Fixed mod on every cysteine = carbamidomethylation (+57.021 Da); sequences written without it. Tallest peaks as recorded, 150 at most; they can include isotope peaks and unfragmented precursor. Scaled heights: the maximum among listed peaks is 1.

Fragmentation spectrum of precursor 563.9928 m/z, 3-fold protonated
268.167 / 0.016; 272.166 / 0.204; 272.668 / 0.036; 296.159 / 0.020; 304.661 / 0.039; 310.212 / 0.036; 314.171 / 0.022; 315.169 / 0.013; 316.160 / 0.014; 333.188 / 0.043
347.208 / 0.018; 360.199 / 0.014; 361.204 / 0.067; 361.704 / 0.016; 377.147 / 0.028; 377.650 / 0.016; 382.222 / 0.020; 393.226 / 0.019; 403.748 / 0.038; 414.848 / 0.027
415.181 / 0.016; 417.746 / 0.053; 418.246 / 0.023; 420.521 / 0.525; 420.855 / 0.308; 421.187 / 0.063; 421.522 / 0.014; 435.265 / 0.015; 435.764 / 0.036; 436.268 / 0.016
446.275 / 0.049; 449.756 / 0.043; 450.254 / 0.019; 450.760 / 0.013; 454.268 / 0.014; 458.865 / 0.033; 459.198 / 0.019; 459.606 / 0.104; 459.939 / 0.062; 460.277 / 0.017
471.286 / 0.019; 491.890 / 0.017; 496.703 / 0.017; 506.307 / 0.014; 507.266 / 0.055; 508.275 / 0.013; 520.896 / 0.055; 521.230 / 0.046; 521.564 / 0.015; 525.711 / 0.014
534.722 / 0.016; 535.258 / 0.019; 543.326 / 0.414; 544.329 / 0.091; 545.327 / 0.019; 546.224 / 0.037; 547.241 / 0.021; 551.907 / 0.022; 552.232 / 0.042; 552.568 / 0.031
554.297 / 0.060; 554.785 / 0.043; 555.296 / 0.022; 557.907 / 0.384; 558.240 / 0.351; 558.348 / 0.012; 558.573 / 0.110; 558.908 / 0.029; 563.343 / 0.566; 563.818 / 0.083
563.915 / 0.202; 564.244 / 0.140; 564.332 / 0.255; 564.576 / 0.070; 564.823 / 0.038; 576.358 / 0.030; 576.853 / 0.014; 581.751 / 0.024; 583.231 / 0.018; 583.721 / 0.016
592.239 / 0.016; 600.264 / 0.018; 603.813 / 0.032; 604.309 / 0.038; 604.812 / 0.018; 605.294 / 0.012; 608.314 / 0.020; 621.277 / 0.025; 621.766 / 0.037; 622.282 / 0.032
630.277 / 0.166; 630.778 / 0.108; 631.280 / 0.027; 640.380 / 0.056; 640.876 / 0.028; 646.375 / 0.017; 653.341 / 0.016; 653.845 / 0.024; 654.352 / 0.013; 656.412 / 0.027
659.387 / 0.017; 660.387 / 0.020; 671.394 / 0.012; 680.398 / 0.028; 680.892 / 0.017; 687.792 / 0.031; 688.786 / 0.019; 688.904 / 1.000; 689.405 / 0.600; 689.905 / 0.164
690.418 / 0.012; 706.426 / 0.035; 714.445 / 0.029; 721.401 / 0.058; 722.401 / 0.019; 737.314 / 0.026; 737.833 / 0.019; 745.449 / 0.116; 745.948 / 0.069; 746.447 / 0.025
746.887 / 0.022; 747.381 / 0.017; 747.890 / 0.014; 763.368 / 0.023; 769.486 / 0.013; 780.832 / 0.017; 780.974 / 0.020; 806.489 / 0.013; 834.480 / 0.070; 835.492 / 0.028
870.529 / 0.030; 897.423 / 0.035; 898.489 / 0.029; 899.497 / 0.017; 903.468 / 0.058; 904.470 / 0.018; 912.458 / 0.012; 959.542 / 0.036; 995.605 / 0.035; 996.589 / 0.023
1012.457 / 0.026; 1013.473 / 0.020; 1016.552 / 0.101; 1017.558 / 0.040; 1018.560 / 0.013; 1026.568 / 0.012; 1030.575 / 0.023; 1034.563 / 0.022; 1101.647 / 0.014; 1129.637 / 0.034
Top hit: EALPQRPELLPLSAR
Probability correct: 99%
Other contenders: none close
Mods: none | Chemical formula: C75H128N22O22 | Calculated mass: 1688.9574 Da | Share of listed intensity explained: 39% | Bonds covered: 11 of 14 | Organism: Myxococcus xanthus | Residues whose order the peaks leave open: P7-E8, S13-R15
Marked peaks: y3 +SAR at 333.19 | y4 +L at 446.28 | y5 +P at 543.33 | y5(2+) at 272.17 | y6 +L at 656.41 | y7 +L at 769.49 | y9 +PE at 995.61 | y10(2+) +R at 576.36 | y11(2+) +Q at 640.38 | y12(2+) +P at 688.90 | y12(3+) at 459.61 | y13(2+) +L at 745.45 | y14(2+) +A at 780.97 | b3 +EAL at 314.17 | b9 at 1034.56 | y3-NH3 at 316.16 | y12-NH3(2+) at 680.40 | b3-H2O at 296.16 | b8-H2O at 903.47 | b9-H2O at 1016.55 | b10-H2O at 1129.64 | internal PQR at 382.22 | internal PQRPE at 608.31 | internal PQRPEL at 721.40 | y5(2+) isotope at 272.67 | y12(3+) isotope at 459.94 | y12(3+) 2nd isotope at 460.28 | y5 isotope at 544.33 | y11(2+) isotope at 640.88 | y12(2+) isotope at 689.41 | y12(2+) 2nd isotope at 689.91 | internal PQRPEL isotope at 722.40 | y13(2+) isotope at 745.95 | y13(2+) 2nd isotope at 746.45 | b8-H2O isotope at 904.47 | b9-H2O isotope at 1017.56 | b9-H2O 2nd isotope at 1018.56

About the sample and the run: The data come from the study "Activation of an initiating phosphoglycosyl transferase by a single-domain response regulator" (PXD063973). Organism(s): Myxococcus xanthus DK 1622. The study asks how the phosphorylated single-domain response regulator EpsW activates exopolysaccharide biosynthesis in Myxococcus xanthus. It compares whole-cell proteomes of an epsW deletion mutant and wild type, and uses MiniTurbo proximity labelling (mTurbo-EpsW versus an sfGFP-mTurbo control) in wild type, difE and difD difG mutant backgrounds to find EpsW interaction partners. The digesting enzyme was trypsin. Spectra were acquired by HCD fragmentation; the instrument was Orbitrap Exploris 480.